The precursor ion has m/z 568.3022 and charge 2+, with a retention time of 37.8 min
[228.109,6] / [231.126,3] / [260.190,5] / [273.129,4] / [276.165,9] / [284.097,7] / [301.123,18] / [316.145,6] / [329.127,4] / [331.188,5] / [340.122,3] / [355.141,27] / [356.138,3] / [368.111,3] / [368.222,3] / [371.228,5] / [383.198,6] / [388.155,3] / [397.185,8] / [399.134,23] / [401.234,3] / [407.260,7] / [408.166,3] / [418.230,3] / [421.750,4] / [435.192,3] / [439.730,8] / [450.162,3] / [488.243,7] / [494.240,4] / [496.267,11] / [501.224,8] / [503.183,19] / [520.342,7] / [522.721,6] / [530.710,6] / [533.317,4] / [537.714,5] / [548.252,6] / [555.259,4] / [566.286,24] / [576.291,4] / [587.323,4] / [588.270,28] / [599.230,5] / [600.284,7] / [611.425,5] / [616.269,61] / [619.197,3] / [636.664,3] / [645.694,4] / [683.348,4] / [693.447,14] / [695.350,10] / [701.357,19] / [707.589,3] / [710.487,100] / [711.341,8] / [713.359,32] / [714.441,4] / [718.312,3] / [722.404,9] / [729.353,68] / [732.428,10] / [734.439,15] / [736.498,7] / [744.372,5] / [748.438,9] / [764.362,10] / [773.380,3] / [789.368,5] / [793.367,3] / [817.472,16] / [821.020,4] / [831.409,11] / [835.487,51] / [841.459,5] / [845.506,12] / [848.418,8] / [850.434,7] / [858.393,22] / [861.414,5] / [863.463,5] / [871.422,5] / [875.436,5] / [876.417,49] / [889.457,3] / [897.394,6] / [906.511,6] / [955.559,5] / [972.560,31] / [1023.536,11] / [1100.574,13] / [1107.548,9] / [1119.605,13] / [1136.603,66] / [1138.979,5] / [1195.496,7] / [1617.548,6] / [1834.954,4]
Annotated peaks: y2 +KL = 260.190, y3 +F = 407.260, y4 +I = 520.342, y6 +DI = 748.438, y7 +S = 835.487, y7^2 = 418.230, y8 +H = 972.560, b2 +YH = 301.123, b3 +S = 388.155, b4 +D = 503.183, b5 +I = 616.269, b6 +I = 729.353, b7 +F = 876.417, y7-H2O = 817.472, b6-H2O = 711.341, b7-H2O = 858.393, b8-NH3^2 = 494.240, a2 = 273.129, a5 = 588.270, a6 = 701.357, a7 = 848.418, int SDI = 316.145, int HSD = 340.122
Peptide call: YHSDIIFKL
Est. probability: 0.99
Error: -15.4 ppm; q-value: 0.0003; Protein: Cytochrome P450 4X1 (CYP4X1, Q8N118); Species: Homo sapiens; Measured neutral mass: 1134.590 Da

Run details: Species sampled: Homo sapiens. Conditions of this sample: material: pleural effusion cells; clinical group: epithelioid malignant pleural mesothelioma; extract: HLA class I peptides (W6/32 immunoprecipitation). Digestion protocol: none (no protease). The mass spectrometer was Bruker Daltonics timsTOF series.